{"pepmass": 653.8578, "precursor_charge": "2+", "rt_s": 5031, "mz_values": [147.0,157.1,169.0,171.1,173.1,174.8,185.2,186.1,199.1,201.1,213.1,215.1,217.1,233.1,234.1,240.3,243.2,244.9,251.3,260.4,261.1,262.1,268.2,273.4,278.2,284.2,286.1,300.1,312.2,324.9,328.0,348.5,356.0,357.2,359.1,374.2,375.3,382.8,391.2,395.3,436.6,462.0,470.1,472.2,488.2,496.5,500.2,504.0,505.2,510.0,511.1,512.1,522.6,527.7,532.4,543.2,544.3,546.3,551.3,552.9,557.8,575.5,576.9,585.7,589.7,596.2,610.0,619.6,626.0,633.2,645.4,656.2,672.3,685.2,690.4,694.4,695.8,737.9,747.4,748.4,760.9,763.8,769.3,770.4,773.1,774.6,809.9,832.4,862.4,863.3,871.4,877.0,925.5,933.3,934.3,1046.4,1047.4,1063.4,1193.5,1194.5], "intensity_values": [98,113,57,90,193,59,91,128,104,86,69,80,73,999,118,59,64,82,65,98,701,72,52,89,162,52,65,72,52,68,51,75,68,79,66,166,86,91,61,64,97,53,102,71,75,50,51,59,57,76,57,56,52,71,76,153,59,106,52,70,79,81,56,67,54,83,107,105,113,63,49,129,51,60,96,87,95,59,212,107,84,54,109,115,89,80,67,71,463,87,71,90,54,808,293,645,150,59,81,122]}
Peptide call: IFLADGDALIMK (confident)
Theoretical neutral mass: 1305.7003 Da | Mass error: +0.6 ppm | Share of listed intensity explained: 45% | Cleavages seen: 9 of 11 | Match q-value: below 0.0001 | Organism: Filifactor alocis | Stretches of unproven order: D7-L9
Matched peaks:
| m/z | ion |
|---|---|
| 147.0 | y1 |
| 233.1 | a2 |
| 243.2 | b2-H2O |
| 261.1 | b2 |
| 278.2 | y2 |
| 374.2 | b3 |
| 391.2 | y3 |
| 532.4 | a5 |
| 672.3 | y6-H2O |
| 690.4 | y6 |
| 747.4 | y7 |
| 748.4 | y7 M+1 |
| 862.4 | y8 |
| 863.3 | y8 M+1 |
| 933.3 | y9 |
| 934.3 | y9 M+1 |
| 1046.4 | y10 |
| 1047.4 | y10 M+1 |
| 1193.5 | y11 |

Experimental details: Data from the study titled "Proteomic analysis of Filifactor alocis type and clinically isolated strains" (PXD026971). Species of origin: Filifactor alocis. Conditions of this sample: material: cells; medium: fastidious anaerobe agar; time: 3 days; extract: tryptic digest (PreOmics iST). The proteins had been digested by trypsin. Instrument: Orbitrap Fusion (fragmentation by HCD). Low-resolution MS/MS; allow 0.5 m/z on fragment masses.